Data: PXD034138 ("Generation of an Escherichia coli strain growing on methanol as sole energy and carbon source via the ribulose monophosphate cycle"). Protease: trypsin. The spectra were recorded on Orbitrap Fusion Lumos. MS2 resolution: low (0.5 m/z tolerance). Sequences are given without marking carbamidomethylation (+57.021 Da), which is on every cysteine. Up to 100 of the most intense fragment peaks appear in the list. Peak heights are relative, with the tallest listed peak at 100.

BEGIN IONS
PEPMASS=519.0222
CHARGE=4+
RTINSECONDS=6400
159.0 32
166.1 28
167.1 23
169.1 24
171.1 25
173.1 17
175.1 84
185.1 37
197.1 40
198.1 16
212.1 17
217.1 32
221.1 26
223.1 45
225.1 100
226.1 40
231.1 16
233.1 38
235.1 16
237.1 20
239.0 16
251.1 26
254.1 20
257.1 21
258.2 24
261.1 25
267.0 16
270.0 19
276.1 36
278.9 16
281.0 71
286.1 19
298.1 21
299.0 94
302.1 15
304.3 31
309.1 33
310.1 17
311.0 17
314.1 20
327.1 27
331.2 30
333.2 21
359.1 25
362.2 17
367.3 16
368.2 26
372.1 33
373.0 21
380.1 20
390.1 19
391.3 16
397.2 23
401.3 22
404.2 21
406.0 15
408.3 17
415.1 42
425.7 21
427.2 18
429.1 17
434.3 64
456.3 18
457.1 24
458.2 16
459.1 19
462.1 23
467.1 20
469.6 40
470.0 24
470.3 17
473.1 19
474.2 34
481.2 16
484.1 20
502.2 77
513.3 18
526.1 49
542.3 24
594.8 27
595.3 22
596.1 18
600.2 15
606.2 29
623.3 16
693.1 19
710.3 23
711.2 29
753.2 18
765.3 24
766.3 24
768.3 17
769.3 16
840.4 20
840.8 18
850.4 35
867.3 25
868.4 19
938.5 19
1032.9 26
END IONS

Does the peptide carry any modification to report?
The answer is no.

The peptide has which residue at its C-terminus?
The residue is arginine (R).

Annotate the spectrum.
171.1 is b2, 175.1 is y1, 258.2 is b3, 331.2 is y2, 526.1 is y8++, 542.3 is b5, 594.8 is y9++ or b11-H2O++, 623.3 is y4, 766.3 is y12++, 938.5 is y7

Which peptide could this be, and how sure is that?
GISHFITEHIAPFYERR 99%

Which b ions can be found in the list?
b2, b3 and b5.

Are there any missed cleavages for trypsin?
n = 1; after R16.

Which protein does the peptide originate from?
Protein SseB (sseB, P0AFZ1), residues 228 to 244.